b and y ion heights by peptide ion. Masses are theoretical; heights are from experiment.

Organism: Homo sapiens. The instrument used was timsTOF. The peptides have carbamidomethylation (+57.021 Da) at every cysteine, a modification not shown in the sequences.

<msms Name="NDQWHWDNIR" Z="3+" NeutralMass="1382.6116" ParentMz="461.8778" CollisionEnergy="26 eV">
<mz_values>230.0771 358.1357 402.2459 420.7092 434.1803 513.7488 517.2729 577.7781 635.2916 703.3522 840.4111 1026.4905</mz_values>
<intensity_values>633 807 360 912 298 502 919 850 596 999 453 217</intensity_values>
<assignment>"b2" "b3" "y3" "y6++" "b6++" "y7++" "y4" "y8++" "y9++" "y5" "y6" "y7"</assignment>
</msms>

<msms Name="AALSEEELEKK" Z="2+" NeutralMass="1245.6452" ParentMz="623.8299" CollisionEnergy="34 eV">
<mz_values>275.2078 404.2504 646.3770 730.3254 775.4196 843.4094 904.4622 991.4942 1104.5782</mz_values>
<intensity_values>966 999 537 512 875 239 429 438 776</intensity_values>
<assignment>"y2" "y3" "y5" "b7" "y6" "b8" "y7" "y8" "y9"</assignment>
</msms>

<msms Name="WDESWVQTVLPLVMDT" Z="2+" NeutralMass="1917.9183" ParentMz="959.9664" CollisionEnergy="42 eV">
<mz_values>302.1135 366.1329 465.2014 518.1882 675.3382 704.2675 788.4222 803.3359 887.4907 931.3945 988.5383 1032.4421 1131.5105 1244.5946 1341.6473</mz_values>
<intensity_values>271 137 204 261 999 478 180 250 294 234 187 147 117 421 287</intensity_values>
<assignment>"b2" "y3" "y4" "b4" "y6" "b5" "y7" "b6" "y8" "b7" "y9" "b8" "b9" "b10" "b11"</assignment>
</msms>

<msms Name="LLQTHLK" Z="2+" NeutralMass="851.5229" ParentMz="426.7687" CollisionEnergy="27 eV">
<mz_values>355.2340 498.3035 593.3406 626.3621 706.4246 739.4461</mz_values>
<intensity_values>537 566 156 739 578 999</intensity_values>
<assignment>"b3" "y4" "b5" "y5" "b6" "y6"</assignment>
</msms>

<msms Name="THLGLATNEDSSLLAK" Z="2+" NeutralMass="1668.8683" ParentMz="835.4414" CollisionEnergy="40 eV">
<mz_values>239.1139 352.1979 444.3181 522.3035 593.3406 618.3821 694.3882 808.4312 862.4517 1077.5422 1148.5793 1226.5648 1261.6635 1318.6849 1431.7689 1523.7700</mz_values>
<intensity_values>339 999 151 160 179 403 449 321 284 220 225 174 458 206 170 170</intensity_values>
<assignment>"b2" "b3" "y4" "b5" "b6" "y6" "b7" "b8" "y8" "y10" "y11" "b12" "y12" "y13" "y14" "b15"</assignment>
</msms>

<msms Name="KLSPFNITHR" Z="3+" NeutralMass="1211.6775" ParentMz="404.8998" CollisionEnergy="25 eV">
<mz_values>207.1164 312.1779 329.2183 394.2141 413.2256 426.2711 442.7405 486.2565 526.3096 573.3395 640.3525 687.3824 787.4210 884.4737</mz_values>
<intensity_values>550 822 184 775 768 449 999 380 265 619 781 700 340 564</intensity_values>
<assignment>"y3++" "y2" "b3" "y6++" "y3" "b4" "y7++" "y8++" "y4" "b5" "y5" "b6" "y6" "y7"</assignment>
</msms>

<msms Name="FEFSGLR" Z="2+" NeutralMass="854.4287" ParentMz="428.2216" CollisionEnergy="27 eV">
<mz_values>277.1183 345.2245 424.1867 432.2565 579.3250 708.3675</mz_values>
<intensity_values>196 300 166 381 999 289</intensity_values>
<assignment>"b2" "y3" "b3" "y4" "y5" "y6"</assignment>
</msms>

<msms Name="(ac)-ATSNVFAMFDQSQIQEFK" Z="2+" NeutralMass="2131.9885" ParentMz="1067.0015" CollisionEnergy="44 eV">
<mz_values>416.1776 515.2460 551.2824 662.3144 664.3665 733.3515 792.4250 879.4570 1007.5156 1122.5426 1269.6110 1618.7570</mz_values>
<intensity_values>764 683 591 999 449 306 632 897 642 744 438 255</intensity_values>
<assignment>"b4" "b5" "y4" "b6" "y5" "b7" "y6" "y7" "y8" "y9" "y10" "y13"</assignment>
</msms>